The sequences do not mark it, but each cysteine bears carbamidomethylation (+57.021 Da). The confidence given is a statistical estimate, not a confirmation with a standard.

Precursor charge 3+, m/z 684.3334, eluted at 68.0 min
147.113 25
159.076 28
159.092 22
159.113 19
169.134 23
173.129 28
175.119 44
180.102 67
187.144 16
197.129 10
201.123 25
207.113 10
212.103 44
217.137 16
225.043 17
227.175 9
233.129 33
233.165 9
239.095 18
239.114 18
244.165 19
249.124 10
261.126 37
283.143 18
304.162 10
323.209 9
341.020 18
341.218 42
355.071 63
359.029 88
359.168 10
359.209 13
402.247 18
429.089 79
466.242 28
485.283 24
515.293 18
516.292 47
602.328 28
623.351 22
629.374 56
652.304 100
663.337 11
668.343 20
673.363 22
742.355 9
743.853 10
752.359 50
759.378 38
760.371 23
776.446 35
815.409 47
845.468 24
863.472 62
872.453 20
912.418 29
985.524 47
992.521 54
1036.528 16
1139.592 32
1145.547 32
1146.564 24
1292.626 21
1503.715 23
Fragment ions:
- y1, 175.12
- y2, 304.16
- y5, 668.34
- y6, 815.41
- y8, 985.52
- y9, 1145.55
- y10, 1292.63
- y12, 1503.72
- y12(2+), 752.36
- b2, 261.13
- b7, 759.38
- y12-NH3(2+), 743.85
- b2-CH4SO, 197.13
- b7-NH3, 742.36
- a2, 233.13
- int. PNF, 359.17
Peptide: LM(+15.99)SSLPNFCGIFNHLER
Match confidence: 0.99
PTMs: oxidation on M2; Formula: C90H139N25O26S2; Calculated mass: 2049.9765 Da; Share of listed intensity explained: 23%; Protein match: KH domain-containing RNA-binding protein QKI (QKI, Q96PU8); Residues: 27-43; Residues the ladder does not order: L1-M2, S3-L5, P6-N7, G10-I11, N13-L15

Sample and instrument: The sample comes from Homo sapiens. Sample details: strain: THP-1; material: nuclear lysate; treatment: anti-QKI5 immunoprecipitation. Proteolysis was carried out with trypsin. Measured on Q Exactive (HCD).